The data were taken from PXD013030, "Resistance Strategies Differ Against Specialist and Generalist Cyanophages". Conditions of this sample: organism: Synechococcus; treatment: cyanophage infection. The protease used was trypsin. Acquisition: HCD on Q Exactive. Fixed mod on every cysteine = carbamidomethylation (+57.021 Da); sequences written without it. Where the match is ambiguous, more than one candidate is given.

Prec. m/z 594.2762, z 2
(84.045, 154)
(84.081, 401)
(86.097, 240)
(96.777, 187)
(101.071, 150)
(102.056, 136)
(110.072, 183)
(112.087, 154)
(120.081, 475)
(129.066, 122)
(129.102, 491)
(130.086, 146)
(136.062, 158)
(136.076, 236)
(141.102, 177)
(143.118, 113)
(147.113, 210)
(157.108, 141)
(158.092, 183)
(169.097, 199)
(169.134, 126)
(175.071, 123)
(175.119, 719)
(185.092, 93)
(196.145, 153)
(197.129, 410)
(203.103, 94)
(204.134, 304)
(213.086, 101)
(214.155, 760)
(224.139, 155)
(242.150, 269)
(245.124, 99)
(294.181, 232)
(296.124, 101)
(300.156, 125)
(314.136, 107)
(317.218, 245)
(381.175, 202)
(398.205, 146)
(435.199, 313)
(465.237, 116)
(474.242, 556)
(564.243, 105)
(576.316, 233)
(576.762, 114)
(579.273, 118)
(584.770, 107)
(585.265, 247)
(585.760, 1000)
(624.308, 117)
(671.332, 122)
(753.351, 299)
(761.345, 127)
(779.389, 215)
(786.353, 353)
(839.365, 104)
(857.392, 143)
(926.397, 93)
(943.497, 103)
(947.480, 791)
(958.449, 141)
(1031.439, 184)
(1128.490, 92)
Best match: RYDEQFSSR, near certain, 99%
PTMs: none
Elemental formula: C50H74N16O18
Share of listed intensity explained: 34%
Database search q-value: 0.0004
Precursor neutral mass: 1186.538 Da
Ion assignments: 84.045 is imm E-H2O | 101.071 is imm Q | 102.056 is imm E | 112.087 is imm R-NH3 | 120.081 is imm F | 136.076 is imm Y | 157.108 is y1-H2O | 158.092 is y1-NH3 | 175.119 is y1 | 245.124 is y2-NH3 | 435.199 is b3 | 564.243 is b4 | 585.265 is precursor-H2O(2+) | 585.760 is precursor-NH3(2+) | 624.308 is y5 | 753.351 is y6 | 839.365 is b6 | 926.397 is b7 | 1031.439 is y8